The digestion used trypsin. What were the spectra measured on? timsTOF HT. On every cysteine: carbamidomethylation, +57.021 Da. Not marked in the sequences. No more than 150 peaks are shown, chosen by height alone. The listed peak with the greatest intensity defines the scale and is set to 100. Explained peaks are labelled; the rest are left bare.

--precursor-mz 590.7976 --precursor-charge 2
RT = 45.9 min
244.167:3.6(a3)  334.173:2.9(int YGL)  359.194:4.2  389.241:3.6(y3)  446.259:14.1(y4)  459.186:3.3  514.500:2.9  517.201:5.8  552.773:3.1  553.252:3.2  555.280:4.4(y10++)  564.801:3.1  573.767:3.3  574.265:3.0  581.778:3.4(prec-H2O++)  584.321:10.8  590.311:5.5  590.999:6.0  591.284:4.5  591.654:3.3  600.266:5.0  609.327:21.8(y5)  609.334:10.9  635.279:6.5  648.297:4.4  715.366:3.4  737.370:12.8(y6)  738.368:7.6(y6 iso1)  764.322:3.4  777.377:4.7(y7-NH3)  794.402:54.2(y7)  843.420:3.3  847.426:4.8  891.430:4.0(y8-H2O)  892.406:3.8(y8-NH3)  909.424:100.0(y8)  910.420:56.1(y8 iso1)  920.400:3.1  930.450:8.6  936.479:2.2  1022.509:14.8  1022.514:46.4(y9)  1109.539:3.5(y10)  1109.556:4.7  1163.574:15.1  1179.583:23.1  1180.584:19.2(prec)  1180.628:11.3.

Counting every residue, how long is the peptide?
11 residues.

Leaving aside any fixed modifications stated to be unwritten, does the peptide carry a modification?
The answer is no.

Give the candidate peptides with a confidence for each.
ASLDGQYGLEK
How sure: almost certain, 99%
Other candidates: -